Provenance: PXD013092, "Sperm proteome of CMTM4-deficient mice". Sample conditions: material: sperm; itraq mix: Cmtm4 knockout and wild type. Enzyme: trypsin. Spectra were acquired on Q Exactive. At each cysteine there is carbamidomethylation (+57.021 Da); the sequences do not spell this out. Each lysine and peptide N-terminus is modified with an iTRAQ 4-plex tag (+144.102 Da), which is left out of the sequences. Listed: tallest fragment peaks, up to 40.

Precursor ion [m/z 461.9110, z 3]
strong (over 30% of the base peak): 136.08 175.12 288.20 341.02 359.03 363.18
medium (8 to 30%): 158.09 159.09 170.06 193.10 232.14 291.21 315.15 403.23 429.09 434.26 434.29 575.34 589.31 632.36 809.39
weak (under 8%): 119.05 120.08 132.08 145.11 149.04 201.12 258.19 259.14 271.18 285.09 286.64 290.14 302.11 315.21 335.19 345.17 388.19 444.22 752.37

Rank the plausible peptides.
SMVLGYWDIR (99%)

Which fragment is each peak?
y1 = 175.12 | y2 = 288.20 | y3 = 403.23 | y4 = 589.31 | y5 = 752.37 | y6 = 809.39 | b1 = 232.14 | b2 = 363.18 | b4 = 575.34 | b5 = 632.36 | y1-17 = 158.09 | y2-17 = 271.18 | y4-17(2+) = 286.64 | b2-18 = 345.17 | a2 = 335.19 | a3 = 434.26 | int. WD = 302.11 | imm Y = 136.08 | imm W = 159.09 | cleaved tag = 145.11

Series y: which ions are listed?
y1, y2, y3, y4, y5 and y6.

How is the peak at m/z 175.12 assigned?
The signal at m/z 175.12 corresponds to y1, namely the last residue (R), charge 1+.

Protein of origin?
Glutathione S-transferase Mu 5 (Gstm5, P48774), residues 5 to 14.